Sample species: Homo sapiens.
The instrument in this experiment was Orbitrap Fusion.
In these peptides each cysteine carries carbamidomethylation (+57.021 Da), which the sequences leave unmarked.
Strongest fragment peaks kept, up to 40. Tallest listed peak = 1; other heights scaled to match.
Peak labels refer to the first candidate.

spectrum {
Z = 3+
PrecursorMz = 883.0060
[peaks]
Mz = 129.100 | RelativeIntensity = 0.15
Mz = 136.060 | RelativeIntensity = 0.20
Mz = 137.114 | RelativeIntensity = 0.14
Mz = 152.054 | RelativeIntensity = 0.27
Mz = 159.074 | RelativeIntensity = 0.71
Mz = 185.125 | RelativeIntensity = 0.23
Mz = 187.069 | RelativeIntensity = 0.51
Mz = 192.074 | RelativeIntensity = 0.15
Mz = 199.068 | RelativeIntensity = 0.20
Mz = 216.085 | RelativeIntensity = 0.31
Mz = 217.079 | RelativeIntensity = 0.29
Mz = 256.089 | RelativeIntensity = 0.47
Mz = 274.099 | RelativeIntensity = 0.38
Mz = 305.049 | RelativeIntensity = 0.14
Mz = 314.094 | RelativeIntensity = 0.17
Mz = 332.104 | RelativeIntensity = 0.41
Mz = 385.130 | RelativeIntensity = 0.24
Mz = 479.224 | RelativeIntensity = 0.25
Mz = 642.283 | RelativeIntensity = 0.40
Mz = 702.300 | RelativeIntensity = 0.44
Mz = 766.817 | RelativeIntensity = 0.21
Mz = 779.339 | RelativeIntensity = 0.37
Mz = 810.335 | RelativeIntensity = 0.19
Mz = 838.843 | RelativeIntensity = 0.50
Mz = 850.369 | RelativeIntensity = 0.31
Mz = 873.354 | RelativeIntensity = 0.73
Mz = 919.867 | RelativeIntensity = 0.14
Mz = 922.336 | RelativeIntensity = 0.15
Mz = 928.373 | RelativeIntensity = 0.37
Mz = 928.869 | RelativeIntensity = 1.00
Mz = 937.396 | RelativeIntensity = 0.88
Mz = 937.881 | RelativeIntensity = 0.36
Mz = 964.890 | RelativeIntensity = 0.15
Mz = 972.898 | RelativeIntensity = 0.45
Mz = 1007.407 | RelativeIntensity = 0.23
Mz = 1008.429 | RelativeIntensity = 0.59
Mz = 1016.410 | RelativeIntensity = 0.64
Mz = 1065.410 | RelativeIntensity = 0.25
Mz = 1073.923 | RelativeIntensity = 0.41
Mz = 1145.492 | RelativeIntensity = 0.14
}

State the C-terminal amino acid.
R = arginine.

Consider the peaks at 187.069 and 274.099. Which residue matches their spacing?
A residue mass of 87.032, that of serine (S), matches the observed gap of 87.030.

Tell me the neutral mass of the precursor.
Multiplying (m/z − 1.00728) by 3 gives a neutral mass of 2645.996 Da.

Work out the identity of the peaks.
y7	937.396
y17-H3PO4++	873.354
a2	159.074
y20-H3PO4++	1016.410
y8	1008.429
b2	187.069
y16++	838.843
b3-H2O	256.089
y19-H3PO4++	972.898
y13++	702.300
y21-H3PO4++	1073.923
int. SED	332.104
y4	642.283
b3	274.099
y5	779.339
y6	850.369
int. SE	217.079
y3	479.224
y20++	1065.410
b4-H2O	385.130
y1	185.125
y14++	766.817
int. SE-H2O	199.068
y15++	810.335
int. SED-H2O	314.094
y17++	922.336
y9	1145.492

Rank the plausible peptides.
DASEDSAQS(ph)GSEGGSGHASAHYMYR(+10)
Confidence: 0.95